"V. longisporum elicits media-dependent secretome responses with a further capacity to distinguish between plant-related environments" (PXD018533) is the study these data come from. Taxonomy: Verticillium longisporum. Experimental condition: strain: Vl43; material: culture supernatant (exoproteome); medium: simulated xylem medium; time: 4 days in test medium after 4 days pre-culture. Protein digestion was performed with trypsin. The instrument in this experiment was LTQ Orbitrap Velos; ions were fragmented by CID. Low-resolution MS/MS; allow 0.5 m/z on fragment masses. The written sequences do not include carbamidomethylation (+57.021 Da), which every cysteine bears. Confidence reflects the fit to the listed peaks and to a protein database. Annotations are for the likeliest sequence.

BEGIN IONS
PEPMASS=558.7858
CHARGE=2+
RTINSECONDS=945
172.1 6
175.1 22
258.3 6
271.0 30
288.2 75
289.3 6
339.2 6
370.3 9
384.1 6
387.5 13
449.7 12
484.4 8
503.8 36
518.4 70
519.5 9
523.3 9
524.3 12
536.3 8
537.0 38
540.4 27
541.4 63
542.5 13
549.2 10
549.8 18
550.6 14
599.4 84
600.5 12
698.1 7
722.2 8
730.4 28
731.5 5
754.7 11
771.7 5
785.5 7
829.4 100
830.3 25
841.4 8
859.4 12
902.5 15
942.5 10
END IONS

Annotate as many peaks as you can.
175.1 = y1, 258.3 = b2, 288.2 = y2, 370.3 = b3-NH3, 484.4 = b4, 518.4 = y4, 519.5 = y4 iso1, 549.8 = parent-H2O²⁺, 599.4 = b5, 600.5 = b5 iso1, 730.4 = y6, 731.5 = y6 iso1, 829.4 = b7, 830.3 = b7 iso1, 841.4 = y7-H2O, 859.4 = y7, 942.5 = b8

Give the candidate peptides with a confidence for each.
TREPDTELR (high, 99%)

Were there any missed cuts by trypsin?
The count is 1, after R2.

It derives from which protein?
DUF8004 domain-containing protein (BN1723_001338, A0A0G4NP20), residues 1185 to 1193 (shared; other genes: 2).

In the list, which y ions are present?
y1, y2, y4, y6 and y7.